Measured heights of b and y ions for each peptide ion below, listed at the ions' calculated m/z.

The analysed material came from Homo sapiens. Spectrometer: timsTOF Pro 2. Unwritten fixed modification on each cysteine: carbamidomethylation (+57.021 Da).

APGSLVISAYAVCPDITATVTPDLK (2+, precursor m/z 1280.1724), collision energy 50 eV
BEGIN PEAKS
472.277[227] (y4+)
525.303[132] (b6+)
573.324[180] (y5+)
638.387[473] (b7+)
672.393[180] (y6+)
725.419[150] (b8+)
773.440[275] (y7+)
796.456[317] (b9+)
844.477[72] (y8+)
945.525[60] (y9+)
959.520[197] (b10+)
1030.557[150] (b11+)
1129.625[999] (b12+)
1270.689[203] (y12+)
1430.720[161] (y13+)
1600.825[60] (y15+)
END PEAKS

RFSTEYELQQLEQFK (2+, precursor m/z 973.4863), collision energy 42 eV
BEGIN PEAKS
422.240[687] (y3+)
492.257[172] (b4+)
551.282[671] (y4+)
621.299[593] (b5+)
664.366[156] (y5+)
1026.489[999] (b8+)
1154.548[531] (b9+)
1395.690[500] (b11+)
1524.733[172] (b12+)
1652.792[406] (b13+)
END PEAKS

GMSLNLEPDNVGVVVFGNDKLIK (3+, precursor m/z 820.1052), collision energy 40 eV
BEGIN PEAKS
276.101[730] (b3+)
373.281[202] (y3+)
389.185[202] (b4+)
394.237[423] (y7++)
467.771[519] (y8++)
501.376[567] (y4+)
503.228[96] (b5+)
517.306[413] (y9++)
566.840[999] (y10++)
616.312[230] (b6+)
616.374[596] (y11++)
616.403[250] (y5+)
644.885[586] (y12++)
694.419[96] (y13++)
730.446[480] (y6+)
745.355[634] (b7+)
751.440[230] (y14++)
787.467[442] (y7+)
857.480[106] (y16++)
922.002[240] (y17++)
934.536[711] (y8+)
978.544[240] (y18++)
1033.604[577] (y9+)
1035.565[250] (y19++)
1043.517[202] (b20++)
1071.478[490] (b10+)
1132.672[115] (y10+)
1227.567[384] (b12+)
1231.741[394] (y11+)
1288.762[941] (y12+)
1387.831[96] (y13+)
END PEAKS